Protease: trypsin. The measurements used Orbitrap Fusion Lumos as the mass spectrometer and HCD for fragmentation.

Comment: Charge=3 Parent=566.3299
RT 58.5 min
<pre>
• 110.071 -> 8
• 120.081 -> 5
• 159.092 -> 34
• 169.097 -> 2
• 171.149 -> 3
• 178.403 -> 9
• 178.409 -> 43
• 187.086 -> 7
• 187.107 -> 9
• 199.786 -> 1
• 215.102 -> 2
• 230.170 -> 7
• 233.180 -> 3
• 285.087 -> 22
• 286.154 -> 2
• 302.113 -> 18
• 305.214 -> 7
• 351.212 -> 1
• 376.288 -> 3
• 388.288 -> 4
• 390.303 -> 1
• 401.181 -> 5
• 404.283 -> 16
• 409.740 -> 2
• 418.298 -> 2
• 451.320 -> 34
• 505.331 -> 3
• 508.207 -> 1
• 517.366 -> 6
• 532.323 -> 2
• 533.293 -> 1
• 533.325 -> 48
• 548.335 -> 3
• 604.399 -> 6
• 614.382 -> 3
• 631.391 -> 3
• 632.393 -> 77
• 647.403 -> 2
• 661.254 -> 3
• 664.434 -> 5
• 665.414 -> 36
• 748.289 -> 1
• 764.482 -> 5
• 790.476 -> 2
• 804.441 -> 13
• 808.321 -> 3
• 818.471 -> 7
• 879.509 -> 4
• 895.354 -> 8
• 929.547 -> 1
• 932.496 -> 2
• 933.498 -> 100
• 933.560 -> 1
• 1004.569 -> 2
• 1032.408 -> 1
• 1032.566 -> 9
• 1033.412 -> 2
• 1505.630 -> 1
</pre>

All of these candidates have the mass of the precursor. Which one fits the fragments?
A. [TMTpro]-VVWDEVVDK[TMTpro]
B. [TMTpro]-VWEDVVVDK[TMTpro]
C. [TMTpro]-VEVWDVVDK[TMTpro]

C fits best. How many b and y ions does each candidate match? 6 for A, 6 for B and 11 for C.

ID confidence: 0.99
Explained peaks:
imm(W): 159.092
internal-DV-CO: 187.107
internal-DV: 215.102
internal-VW: 286.154
internal-WD: 302.113
tag ion: 305.214
a1: 376.288
internal-VWD: 401.181
b1: 404.283
y1: 451.320
a2: 505.331
y6++: 533.293
b2: 533.325
y2-H2O: 548.335
a3: 604.399
b3-H2O: 614.382
b3: 632.393
y3-H2O: 647.403
y3: 665.414
y4: 764.482
a4: 790.476
b4: 818.471
y5: 879.509
b5: 933.498
a6: 1004.569
b6: 1032.566